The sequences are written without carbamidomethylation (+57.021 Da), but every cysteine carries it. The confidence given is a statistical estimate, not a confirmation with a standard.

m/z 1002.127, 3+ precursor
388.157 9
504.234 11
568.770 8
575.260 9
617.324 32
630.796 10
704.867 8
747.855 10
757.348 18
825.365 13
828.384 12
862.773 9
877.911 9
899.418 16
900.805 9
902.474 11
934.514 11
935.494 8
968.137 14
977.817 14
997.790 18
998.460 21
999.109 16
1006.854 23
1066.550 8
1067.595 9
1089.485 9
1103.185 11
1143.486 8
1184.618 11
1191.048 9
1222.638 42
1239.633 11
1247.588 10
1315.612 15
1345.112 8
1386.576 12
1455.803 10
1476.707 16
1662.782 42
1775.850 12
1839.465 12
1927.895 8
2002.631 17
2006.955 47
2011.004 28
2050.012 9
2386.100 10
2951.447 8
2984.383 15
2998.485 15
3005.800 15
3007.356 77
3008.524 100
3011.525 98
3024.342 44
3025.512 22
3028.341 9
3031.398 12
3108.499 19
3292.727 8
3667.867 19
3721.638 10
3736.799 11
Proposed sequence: QGDQGWQDEVLMIQEGQCWVIDDVR
Estimated confidence: 0.60
Neutral mass: 3003.359 Da
Interpreted peaks: 504.234 -> y4 | 617.324 -> y5 | 902.474 -> y7 | 1143.486 -> b10 | 1247.588 -> y10

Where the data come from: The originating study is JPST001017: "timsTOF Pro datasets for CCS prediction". The biological source of the sample is Escherichia coli. The peptides result from digestion with trypsin. For these measurements the instrument was timsTOF Pro.